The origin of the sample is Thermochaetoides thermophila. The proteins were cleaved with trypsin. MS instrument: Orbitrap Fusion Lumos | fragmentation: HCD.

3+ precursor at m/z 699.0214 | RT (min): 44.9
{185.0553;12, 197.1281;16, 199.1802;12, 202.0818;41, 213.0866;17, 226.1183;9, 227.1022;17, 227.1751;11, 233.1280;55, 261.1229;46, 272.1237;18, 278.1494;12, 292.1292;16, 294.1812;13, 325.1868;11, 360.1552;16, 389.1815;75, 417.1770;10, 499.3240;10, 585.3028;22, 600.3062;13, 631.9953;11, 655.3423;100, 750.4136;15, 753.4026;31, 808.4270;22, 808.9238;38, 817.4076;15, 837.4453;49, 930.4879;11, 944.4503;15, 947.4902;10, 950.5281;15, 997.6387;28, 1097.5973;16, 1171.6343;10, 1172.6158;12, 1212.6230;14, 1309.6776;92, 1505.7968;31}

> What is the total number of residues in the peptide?
18 residues long.

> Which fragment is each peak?
y2 +FK 294.1812 | y6 750.4136 | y7 +S 837.4453 | y8 +L 950.5281 | y9 +F 1097.5973 | y10 +D 1212.6230 | y11 +P 1309.6776 | y11(2+) 655.3423 | y13 +PV 1505.7968 | y13(2+) 753.4026 | y16(2+) +PYQ 947.4902 | y16(3+) 631.9953 | b2 +SN 202.0818 | y14-18(2+) 808.4270 | y14-17(2+) 808.9238 | b2-17 185.0553 | int PV 197.1281 | int PD 213.0866 | int QP 226.1183 | int PY-28 233.1280 | int PY 261.1229 | int YQ 292.1292 | int QPV 325.1868 | int PDF 360.1552 | int PYQ 389.1815 | int PYQPV 585.3028

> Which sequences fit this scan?
* SNPYQPVPDFLSNVDKFK, almost certain